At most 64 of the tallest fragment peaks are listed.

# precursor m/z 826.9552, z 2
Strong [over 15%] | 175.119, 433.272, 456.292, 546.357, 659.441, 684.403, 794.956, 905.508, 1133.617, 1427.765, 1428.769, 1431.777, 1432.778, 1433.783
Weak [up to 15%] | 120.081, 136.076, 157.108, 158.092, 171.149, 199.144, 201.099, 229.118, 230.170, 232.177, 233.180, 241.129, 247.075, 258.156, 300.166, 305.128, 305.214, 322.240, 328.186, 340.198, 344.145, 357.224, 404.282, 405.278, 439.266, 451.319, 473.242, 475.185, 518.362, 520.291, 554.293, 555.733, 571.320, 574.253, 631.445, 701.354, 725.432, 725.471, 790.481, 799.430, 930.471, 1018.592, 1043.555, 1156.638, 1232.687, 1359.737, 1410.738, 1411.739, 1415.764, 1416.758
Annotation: y1-18 at 157.108, y1-17 at 158.092, y1 at 175.119, y2-64 at 258.156, y2-17 at 305.128, tag ion at 305.214, int. LDV at 328.186, int. DLD at 344.145, y3-64 at 357.224, a1 at 405.278, b1 at 433.272, y4-64 at 456.292, int. LLMD at 473.242, int. MDLD at 475.185, a2 at 518.362, y4 at 520.291, b2 at 546.357, y5-64 at 571.320, a3 at 631.445, b3 at 659.441, y6-64 at 684.403, b4 at 790.481, p-64^2 at 794.956, y7-64 at 799.430, b5 at 905.508, y8-64 at 930.471, b6 at 1018.592, y9-64 at 1043.555, b7 at 1133.617, y10-64 at 1156.638, b8 at 1232.687
Interpretation: [+304.2071]-QLLMDLDVVM[+15.9949]R, very strong
Modified residues: a TMTpro tag on the N-terminus and oxidation on M10 | Theoretical neutral mass: 1651.8962 Da | Error: -0.2 ppm | Explained intensity: 68% | Cleavages seen: 9 of 10 | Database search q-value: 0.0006 | Protein: mitogen-activated protein kinase kinase (Map2k4, A0ABK0L269) | Taxon: Rattus norvegicus | Residues whose order the peaks leave open: V9-M10

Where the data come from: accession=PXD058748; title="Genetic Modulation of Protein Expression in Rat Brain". Source species: Rattus norvegicus. Digestion protease: trypsin. The instrument in this experiment was Orbitrap Fusion; ions were fragmented by HCD.